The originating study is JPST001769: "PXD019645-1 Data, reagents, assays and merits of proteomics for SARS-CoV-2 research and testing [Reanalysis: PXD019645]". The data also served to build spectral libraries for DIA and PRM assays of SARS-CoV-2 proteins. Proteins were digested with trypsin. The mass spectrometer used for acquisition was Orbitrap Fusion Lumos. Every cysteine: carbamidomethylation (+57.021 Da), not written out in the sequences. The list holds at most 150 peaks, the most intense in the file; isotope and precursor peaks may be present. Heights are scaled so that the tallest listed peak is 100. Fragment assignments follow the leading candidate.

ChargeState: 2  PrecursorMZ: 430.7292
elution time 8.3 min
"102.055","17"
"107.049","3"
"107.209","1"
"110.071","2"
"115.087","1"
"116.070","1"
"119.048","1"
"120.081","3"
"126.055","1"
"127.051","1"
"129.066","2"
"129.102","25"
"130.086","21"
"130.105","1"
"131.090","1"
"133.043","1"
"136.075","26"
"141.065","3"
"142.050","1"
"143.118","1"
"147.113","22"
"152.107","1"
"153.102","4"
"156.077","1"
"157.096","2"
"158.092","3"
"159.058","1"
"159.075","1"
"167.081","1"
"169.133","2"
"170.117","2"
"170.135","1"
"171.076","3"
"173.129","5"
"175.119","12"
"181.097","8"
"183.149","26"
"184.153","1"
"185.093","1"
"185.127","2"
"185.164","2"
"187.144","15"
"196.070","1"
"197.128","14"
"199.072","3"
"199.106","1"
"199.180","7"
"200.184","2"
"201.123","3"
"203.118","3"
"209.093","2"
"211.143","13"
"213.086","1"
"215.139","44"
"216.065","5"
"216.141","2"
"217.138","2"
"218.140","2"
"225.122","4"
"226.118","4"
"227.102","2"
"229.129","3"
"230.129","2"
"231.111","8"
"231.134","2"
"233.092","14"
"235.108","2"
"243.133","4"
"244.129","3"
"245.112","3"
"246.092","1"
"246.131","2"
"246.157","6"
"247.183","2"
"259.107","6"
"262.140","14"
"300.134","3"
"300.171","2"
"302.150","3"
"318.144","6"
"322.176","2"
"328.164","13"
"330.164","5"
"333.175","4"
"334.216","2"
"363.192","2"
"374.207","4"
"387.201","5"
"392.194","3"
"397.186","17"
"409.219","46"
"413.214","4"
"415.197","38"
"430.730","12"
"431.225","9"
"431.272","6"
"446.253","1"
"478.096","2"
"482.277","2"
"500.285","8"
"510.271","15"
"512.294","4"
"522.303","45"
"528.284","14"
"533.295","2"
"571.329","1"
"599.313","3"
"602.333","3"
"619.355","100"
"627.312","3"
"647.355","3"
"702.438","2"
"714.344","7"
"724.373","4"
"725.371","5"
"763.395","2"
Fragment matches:
147.113  y1
262.140  y2
333.175  y3
446.253  y4
300.171  b2
415.197  b3
528.284  b4
599.313  b5
714.344  b6
129.102  y1-H2O
130.086  y1-NH3
244.129  y2-H2O
245.112  y2-NH3
397.186  b3-H2O
510.271  b4-H2O
387.201  a3
500.285  a4
430.730  precursor++
130.105  y1-H2O isotope
131.090  y1-NH3 isotope
Best candidate: LWDIADK
Confidence in the match: toss-up
Lower-ranked matches: IWDLADK [toss-up]
Measured neutral mass: 859.444 Da